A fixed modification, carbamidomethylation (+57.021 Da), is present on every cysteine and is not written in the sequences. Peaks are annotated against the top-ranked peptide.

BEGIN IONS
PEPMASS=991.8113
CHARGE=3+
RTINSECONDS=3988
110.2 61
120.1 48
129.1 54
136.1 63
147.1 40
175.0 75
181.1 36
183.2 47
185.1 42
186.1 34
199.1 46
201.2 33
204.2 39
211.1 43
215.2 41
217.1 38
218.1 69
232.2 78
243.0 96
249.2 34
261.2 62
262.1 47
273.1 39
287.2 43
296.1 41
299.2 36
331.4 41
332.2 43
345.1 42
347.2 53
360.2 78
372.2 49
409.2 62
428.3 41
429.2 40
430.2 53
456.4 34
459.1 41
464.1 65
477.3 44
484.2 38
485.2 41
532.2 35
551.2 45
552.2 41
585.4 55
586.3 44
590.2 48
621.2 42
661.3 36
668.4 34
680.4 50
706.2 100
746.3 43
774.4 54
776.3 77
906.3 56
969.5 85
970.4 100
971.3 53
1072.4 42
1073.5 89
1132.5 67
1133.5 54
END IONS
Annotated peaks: y1 at 175.0 | y2 at 232.2 | y3 at 347.2 | y6 at 706.2 | y8 at 906.3 | b3 at 409.2 | b6 at 680.4 | H immonium at 110.2 | F immonium at 120.1
Peptide: FNM[Oxidation]LASTGHGAGGLLLTGHTDTVPFDDGR - 90%
Mass error: +1.1 ppm; Backbone bonds with an ion: 7 of 28; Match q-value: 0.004

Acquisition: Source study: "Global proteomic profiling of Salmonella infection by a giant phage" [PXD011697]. Material from Salmonella phage SPN3US was analysed. The proteins underwent trypsin digestion. Instrument for these spectra: Orbitrap Fusion Lumos. Fragment masses are of low resolution, good to about 0.5 m/z.